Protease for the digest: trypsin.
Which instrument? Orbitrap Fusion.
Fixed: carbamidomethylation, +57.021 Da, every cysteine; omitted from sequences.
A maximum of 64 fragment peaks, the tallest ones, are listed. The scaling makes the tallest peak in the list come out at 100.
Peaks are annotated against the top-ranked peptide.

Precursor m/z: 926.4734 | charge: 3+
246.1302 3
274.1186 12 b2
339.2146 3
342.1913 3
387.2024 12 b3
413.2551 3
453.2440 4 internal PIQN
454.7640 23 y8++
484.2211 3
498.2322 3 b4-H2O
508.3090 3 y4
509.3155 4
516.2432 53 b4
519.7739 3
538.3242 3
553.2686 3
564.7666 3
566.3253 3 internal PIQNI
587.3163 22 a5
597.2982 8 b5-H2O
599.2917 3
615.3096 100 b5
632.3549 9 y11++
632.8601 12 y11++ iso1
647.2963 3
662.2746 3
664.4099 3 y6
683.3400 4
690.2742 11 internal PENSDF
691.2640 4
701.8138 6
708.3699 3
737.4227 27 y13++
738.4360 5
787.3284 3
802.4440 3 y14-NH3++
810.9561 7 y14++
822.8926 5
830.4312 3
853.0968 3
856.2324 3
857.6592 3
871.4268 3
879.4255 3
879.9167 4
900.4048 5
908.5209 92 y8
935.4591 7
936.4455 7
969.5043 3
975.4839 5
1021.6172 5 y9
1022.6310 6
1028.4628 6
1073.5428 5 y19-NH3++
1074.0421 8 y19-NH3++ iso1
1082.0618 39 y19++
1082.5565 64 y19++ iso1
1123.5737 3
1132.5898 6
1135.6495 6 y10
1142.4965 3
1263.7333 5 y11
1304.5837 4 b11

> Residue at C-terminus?
It is lysine (K).

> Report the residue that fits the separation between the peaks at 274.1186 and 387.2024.
The step is 113.0838; leucine or isoleucine (L/I) has residue mass 113.0841 and matches it.

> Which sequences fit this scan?
SWLEVPENSDFPIQNIPFGVFLTK
Probability correct: 99%

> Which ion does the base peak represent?
Ion: b5. m/z: 615.3096. Corresponds to the first 5 residues (SWLEV), charge 1+.

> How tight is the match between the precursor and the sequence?
The m/z should be 926.4777 in theory, so the error is -4.6 ppm.

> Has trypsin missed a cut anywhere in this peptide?
No, none.

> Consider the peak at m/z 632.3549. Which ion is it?
m/z 632.3549 = y11++; the last 11 residues (QNIPFGVFLTK), charge 2+.